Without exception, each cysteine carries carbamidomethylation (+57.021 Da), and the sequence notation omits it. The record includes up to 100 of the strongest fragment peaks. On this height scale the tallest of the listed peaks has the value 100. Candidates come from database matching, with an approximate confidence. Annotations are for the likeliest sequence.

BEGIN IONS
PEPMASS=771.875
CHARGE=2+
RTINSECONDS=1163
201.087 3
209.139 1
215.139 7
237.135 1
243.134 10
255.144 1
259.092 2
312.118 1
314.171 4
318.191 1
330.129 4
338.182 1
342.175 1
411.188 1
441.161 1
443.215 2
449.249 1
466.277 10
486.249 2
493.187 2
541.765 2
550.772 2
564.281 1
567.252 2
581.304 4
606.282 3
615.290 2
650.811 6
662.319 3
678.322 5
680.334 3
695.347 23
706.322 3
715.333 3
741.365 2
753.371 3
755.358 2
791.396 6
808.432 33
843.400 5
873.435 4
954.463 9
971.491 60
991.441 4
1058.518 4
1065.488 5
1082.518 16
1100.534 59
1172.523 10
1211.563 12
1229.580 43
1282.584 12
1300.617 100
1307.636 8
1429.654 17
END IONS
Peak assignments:
466.277 → y3 +RYK
581.304 → y4 +D
695.347 → y5 +N
808.432 → y6 +L
971.491 → y7 +Y
486.249 → y7++
1100.534 → y8 +E
550.772 → y8++
1229.580 → y9 +E
615.290 → y9++
1300.617 → y10 +A
650.811 → y10++
1429.654 → y11 +E
715.333 → y11++
243.134 → b2 +LE
314.171 → b3 +A
443.215 → b4 +E
449.249 → y3-NH3
564.281 → y4-NH3
678.322 → y5-NH3
954.463 → y7-NH3
1082.518 → y8-H2O
541.765 → y8-H2O++
1211.563 → y9-H2O
606.282 → y9-H2O++
706.322 → y11-H2O++
215.139 → a2
201.087 → internal-EA
259.092 → internal-EE
312.118 → internal-EAE-H2O
330.129 → internal-EAE
Candidate: LEAEEYLNDRYK
Confidence: firm, 99%
Chemical formula: C68H103N17O24; Calculated monoisotopic mass: 1541.7362 Da; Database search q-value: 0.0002; Source protein: Aconitase/3-isopropylmalate dehydratase large subunit alpha/beta/alpha domain-containing protein (PPAR00522_LOCUS18566, A0A7S0YM73); Precursor neutral mass: 1541.735 Da; Residues whose order the peaks leave open: R10-K12

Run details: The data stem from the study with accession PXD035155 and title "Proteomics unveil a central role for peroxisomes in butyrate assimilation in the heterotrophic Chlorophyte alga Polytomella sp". Biological source: Polytomella sp. SAG 198.80. The study asks which metabolic pathways let the non-photosynthetic green alga Polytomella sp. assimilate butyrate, a volatile fatty acid found in dark fermentation effluents. Cells were grown on acetate or butyrate at 1 gC/L, sampled in exponential phase and compared by label-free quantitative proteomics, with three biological replicates per carbon source. Recorded for this sample: strain: SAG 198.80; material: cells; medium: HBP medium with butyrate (1 gC/L); time: exponential growth phase. Cleavage enzyme: trypsin. MS instrument: Q Exactive HF.